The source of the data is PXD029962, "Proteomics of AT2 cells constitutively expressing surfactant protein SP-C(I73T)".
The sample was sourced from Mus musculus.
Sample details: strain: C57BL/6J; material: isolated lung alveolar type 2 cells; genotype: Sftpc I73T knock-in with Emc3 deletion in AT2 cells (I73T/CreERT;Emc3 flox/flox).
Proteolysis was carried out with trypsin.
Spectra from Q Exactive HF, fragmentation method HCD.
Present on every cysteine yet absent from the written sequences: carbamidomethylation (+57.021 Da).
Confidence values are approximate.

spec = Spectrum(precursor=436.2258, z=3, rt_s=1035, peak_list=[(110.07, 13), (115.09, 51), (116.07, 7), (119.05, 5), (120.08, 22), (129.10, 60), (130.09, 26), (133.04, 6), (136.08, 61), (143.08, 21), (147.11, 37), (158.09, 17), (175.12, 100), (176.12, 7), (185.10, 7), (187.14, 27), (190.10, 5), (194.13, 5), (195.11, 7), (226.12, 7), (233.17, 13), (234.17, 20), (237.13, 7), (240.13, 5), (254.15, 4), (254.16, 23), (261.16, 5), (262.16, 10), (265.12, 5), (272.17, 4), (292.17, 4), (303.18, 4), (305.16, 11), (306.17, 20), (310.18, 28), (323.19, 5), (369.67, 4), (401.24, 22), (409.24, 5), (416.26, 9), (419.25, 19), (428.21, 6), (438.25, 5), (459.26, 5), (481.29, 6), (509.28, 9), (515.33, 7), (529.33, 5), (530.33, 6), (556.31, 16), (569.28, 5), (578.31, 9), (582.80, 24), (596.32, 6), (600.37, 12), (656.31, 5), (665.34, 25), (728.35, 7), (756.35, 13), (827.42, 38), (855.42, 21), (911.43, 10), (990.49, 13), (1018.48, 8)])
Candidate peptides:
1. AAPRPSASCVYK, 0.99
Calculated mass: 1305.6500 Da; Explained intensity: 38%; Cleavages seen: 8 of 11; Protein: Vitamin K-dependent gamma-carboxylase (Ggcx, Q9QYC7); Taxon: Mus musculus
Peaks accounted for:
a2: 115.09
y1-H2O: 129.10
y1-NH3: 130.09
imm C(cam): 133.04
imm Y: 136.08
b2: 143.08
y1: 147.11
b3: 240.13
y2-H2O: 292.17
y2: 310.18
y3: 409.24
internal-PRPS: 438.25
internal-PRPSA: 509.28
y4: 569.28
y10^2: 582.80
internal-PRPSAS: 596.32
y5: 656.31
y8: 911.43